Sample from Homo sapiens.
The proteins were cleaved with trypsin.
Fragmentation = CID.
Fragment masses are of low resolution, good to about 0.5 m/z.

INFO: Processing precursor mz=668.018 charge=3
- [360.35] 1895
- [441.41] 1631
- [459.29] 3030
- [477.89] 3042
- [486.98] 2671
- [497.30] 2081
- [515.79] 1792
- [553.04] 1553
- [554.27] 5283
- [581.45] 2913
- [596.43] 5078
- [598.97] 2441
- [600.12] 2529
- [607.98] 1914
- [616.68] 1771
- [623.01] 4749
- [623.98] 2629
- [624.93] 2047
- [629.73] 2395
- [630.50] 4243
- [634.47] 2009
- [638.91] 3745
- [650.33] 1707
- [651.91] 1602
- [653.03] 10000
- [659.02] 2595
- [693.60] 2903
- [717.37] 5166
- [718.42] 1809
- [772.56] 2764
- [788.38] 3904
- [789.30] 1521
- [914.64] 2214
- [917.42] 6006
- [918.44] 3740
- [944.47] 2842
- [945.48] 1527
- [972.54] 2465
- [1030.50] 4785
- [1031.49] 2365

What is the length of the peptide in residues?
It has 16 residues.

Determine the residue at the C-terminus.
R, arginine.

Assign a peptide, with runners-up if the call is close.
TK[TMT6plex]PADMVIEAYGHGQR (very strong, 99%)

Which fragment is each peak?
{"y3": 360.35, "b2 or y8^2+": 459.29, "b7^2+": 486.98, "y4": 497.30, "y9^2+": 515.79, "y5": 554.27, "b9-18^2+": 598.97, "b9^2+": 607.98, "b10-18^2+ or y15^3+": 634.47, "y6": 717.37, "y6 13C": 718.42, "y14^2+": 772.56, "y7": 788.38, "y7 13C": 789.30, "b15^2+": 914.64, "y8": 917.42, "y8 13C": 918.44, "b7": 972.54, "y9": 1030.50, "y9 13C": 1031.49}